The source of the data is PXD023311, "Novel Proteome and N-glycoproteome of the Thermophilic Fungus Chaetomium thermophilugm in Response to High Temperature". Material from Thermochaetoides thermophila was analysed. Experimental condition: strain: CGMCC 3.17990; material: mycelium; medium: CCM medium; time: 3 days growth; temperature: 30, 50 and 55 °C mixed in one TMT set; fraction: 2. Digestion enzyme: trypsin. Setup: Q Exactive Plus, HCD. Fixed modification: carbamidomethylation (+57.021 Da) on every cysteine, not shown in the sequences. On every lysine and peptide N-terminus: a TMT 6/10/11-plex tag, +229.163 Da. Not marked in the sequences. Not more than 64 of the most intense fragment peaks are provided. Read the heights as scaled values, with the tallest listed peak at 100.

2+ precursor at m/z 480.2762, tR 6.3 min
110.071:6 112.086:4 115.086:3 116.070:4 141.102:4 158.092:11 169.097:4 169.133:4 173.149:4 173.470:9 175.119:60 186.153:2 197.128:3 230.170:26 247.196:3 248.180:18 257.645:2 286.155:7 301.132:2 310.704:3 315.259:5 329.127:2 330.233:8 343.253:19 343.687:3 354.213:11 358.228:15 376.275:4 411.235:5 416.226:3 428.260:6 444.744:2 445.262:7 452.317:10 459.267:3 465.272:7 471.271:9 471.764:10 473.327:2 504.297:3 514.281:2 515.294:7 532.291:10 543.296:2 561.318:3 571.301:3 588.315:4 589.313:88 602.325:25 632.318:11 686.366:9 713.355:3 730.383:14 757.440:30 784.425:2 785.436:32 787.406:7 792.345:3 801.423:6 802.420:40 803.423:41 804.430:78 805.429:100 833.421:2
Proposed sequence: QSSGPVR
Reliability: near certain, 99%
Modified residues: only the fixed ones
Elemental formula: C37[13C]4H71N12[15N]O13
Monoisotopic mass: 958.5399 Da
Bonds covered: 6 of 6
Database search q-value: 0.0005
From protein: Putative lipid-binding protein (CTHT_0056130, G0SC68)
Measured neutral mass: 958.538 Da
Residues the ladder does not order: none
Labelled peaks: [(175.119, "y1"), (428.260, "y4"), (515.294, "y5"), (602.325, "y6"), (358.228, "b1"), (445.262, "b2"), (532.291, "b3"), (589.313, "b4"), (686.366, "b5"), (785.436, "b6"), (158.092, "y1-NH3"), (354.213, "y3-NH3"), (411.235, "y4-NH3"), (514.281, "b3-H2O"), (571.301, "b4-H2O"), (330.233, "a1"), (504.297, "a3"), (561.318, "a4"), (757.440, "a6"), (471.271, "parent-H2O(2+)"), (471.764, "parent-NH3(2+)"), (112.086, "imm R-NH3"), (230.170, "intact tag")]